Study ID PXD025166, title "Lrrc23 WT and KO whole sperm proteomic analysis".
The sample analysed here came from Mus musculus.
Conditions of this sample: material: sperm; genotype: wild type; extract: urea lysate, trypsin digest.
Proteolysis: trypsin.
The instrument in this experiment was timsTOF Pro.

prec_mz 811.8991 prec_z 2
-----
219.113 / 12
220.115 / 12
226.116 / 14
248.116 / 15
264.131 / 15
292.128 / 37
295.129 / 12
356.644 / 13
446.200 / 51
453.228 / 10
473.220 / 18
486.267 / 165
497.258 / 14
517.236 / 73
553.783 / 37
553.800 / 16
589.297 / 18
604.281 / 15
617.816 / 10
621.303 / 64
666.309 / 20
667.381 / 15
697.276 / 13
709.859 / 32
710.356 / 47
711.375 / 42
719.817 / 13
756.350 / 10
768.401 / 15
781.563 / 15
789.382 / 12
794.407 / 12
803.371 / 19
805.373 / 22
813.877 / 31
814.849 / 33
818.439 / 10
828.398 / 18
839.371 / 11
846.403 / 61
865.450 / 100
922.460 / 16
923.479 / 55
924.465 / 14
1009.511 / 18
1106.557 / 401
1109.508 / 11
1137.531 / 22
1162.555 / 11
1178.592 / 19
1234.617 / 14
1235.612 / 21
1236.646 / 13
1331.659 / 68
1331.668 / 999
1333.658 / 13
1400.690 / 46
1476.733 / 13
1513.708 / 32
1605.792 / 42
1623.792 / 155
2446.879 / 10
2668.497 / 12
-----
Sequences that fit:
1. (+57.02)-FSPGAPSGPGPQPNQK	85%
2. other	15%
Error: -0.8 ppm; Matched intensity: 69%; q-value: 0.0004; Organism: Mus musculus; Precursor neutral mass: 1621.784 Da; Stretches of unproven order: P11-Q12, P13-K16
Fragment ions:
y4 486.267
y6 711.375
y7 768.401
y8 865.450
y9 922.460
y10 1009.511
y11 1106.557
y11++ 553.783
y12++ 589.297
y13 1234.617
y13++ 617.816
y14 1331.668
y15++ 709.859
b2 292.128
b4 446.200
b5 517.236
b12 1137.531
y9-NH3++ 453.228
y15-H2O 1400.690
a2 264.131
precursor-NH3++ 803.371
y15++ M+1 710.356